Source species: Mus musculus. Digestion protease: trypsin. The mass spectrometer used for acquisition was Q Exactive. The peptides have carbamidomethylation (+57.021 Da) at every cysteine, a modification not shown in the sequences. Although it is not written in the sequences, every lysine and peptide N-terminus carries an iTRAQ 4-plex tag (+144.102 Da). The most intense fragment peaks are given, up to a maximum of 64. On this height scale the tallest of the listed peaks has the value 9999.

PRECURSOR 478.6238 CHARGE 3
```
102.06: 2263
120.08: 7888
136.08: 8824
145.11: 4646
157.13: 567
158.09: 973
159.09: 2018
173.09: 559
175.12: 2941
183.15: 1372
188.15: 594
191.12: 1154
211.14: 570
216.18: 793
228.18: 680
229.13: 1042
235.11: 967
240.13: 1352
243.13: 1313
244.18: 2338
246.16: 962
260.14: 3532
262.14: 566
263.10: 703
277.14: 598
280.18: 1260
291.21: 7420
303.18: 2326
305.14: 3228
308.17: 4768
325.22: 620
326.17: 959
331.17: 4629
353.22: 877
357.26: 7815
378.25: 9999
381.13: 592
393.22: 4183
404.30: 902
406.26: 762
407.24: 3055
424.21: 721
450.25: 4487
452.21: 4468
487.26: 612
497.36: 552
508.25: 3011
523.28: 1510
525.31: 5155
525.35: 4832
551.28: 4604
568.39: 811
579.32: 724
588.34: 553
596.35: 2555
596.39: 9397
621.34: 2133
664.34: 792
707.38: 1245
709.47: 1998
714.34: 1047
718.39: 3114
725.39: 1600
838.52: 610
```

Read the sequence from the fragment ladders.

The precursor at m/z 478.6238, charge 3+, has a neutral mass of 1432.850 Da.

y series, C-terminal residue first, counted from water plus a proton (19.018):
y1 291.21: +272.19 = K(+144.10)
y2 378.25: +87.04 = S
y3 525.31: +147.06 = F
y4 596.35: +71.04 = A
y5 725.39: +129.04 = E
Final y -> MH+: 708.47 = a gap of unknown composition

In the b series, reading runs from the N-terminus and begins at a proton (1.007):
b1 244.18: +243.17 = V with the terminal +144.10
b2 357.26: +113.08 = L/I
b4 525.35: +168.09 = a mass that would fit A + P
b5 596.39: +71.04 = A
b6 709.47: +113.08 = L/I
b7 838.52: +129.05 = E

Result: VL<gap 168.09>ALEAFSK, incomplete where a mass is shown. L stands for leucine or isoleucine, which have the same mass.

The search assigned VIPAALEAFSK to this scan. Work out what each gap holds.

168.09 Da is PA, whose residues add up to 168.090.
Total: 1432.853 Da calculated, 1432.850 Da from the precursor.

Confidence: 99%
Fragment annotation: 378.25 = y2, 596.39 = b5, 120.08 = immonium F, 357.26 = b2, 291.21 = y1, 525.31 = y3, 525.35 = b4, 145.11 = cleaved tag, 596.35 = y4, 244.18 = b1, 102.06 = immonium E, 709.47 = b6, 725.39 = y5, 183.15 = int. IP-CO, 240.13 = int. PAA, 243.13 = int. LE, 707.38 = y5-H2O, 235.11 = int. FS, 353.22 = int. IPAA, 568.39 = a5, 216.18 = a1, 579.32 = y4-NH3, 838.52 = b7, 211.14 = int. IP, 497.36 = a4